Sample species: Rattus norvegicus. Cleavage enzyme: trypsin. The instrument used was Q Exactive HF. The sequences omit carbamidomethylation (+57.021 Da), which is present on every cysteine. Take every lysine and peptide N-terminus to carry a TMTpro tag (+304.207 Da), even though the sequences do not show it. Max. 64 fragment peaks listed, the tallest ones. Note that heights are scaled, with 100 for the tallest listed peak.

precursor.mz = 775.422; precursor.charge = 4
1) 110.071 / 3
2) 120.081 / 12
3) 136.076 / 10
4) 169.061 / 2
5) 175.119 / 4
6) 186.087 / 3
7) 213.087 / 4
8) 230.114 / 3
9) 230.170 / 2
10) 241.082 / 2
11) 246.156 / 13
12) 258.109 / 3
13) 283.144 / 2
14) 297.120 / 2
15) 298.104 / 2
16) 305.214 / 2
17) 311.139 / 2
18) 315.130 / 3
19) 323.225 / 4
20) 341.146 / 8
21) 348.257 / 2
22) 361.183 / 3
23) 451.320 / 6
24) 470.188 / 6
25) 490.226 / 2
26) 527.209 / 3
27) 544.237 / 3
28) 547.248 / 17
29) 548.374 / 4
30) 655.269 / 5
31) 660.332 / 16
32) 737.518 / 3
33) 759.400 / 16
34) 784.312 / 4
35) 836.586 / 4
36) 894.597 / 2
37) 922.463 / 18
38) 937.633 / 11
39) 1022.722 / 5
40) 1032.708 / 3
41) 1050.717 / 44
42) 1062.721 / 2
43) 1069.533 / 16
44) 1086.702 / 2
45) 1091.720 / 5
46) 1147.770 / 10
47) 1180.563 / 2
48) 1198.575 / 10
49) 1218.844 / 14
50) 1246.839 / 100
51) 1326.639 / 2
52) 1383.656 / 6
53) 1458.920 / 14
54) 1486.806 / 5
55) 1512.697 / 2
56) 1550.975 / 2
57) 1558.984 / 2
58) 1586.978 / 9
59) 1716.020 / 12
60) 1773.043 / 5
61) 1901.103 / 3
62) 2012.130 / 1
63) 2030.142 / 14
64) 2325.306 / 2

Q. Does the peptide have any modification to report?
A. No, nothing to report.

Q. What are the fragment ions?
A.
y1 +R: 175.119
y2 +A: 246.156
y3 +D: 361.183
y4 +E: 490.226
y5 +G: 547.248
y6 +L: 660.332
y7 +V: 759.400
y8 +Y: 922.463
y9 +F: 1069.533
y10 +E: 1198.575
y11 +Q: 1326.639
y12 +G: 1383.656
y13 +E: 1512.697
b1 +K: 737.518
b2 +V: 836.586
b3 +T: 937.633
b4 +L: 1050.717
b5 +P: 1147.770
b6 +V: 1246.839
b8 +PD: 1458.920
b9 +Q: 1586.978
b10 +E: 1716.020
b11 +G: 1773.043
b12 +Q: 1901.103
b13 +E: 2030.142
y10-H2O: 1180.563
b4-H2O: 1032.708
b13-H2O: 2012.130
a4: 1022.722
a6: 1218.844
a9: 1558.984
GQ internal: 186.087
PD internal: 213.087
QE-CO internal: 230.114
QE internal: 258.109
FY-CO internal: 283.144
QEG-H2O internal: 297.120
FY internal: 311.139
QEG internal: 315.130
PDQ internal: 341.146
PDQE internal: 470.188
PDQEG internal: 527.209
PDQEGQ internal: 655.269
imm. F: 120.081
imm. Y: 136.076
tag ion: 305.214

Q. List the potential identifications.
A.
  KVTLPVPDQEGQEFYVLGEDAR: 0.99

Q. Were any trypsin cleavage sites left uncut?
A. Cleavage was missed after K1, for a total of 1.